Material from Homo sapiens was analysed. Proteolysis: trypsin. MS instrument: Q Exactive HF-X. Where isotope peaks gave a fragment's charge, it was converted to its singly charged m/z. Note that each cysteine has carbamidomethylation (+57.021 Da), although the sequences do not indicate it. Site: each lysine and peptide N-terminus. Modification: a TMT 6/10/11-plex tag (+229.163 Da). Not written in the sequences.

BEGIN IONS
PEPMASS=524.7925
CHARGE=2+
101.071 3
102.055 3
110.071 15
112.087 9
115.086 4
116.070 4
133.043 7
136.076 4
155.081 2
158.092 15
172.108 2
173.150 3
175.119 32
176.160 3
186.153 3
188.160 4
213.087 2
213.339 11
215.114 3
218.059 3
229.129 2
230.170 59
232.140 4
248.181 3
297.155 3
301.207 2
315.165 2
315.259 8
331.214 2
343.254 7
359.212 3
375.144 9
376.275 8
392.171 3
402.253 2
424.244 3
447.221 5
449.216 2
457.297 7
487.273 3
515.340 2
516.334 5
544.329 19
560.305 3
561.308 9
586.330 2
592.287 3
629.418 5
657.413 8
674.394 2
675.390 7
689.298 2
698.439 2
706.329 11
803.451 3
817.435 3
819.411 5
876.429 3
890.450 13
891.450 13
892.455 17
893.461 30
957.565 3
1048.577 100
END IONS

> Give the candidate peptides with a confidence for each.
  INSICGR, secure

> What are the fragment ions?
1048.577: prec | 230.170: whole tag | 175.119: y1 | 544.329: b3 | 158.092: y1-NH3 | 706.329: y6 | 375.144: y3-NH3 | 112.087: immonium R-NH3 | 657.413: b4 | 315.259: a1 | 343.254: b1 | 133.043: immonium C(cam) | 457.297: b2 | 629.418: a4 | 516.334: a3 | 232.140: y2 | 215.114: y2-NH3 | 392.171: y3 | 297.155: internal NSI-H2O | 592.287: y5 | 315.165: internal NSI | 689.298: y6-NH3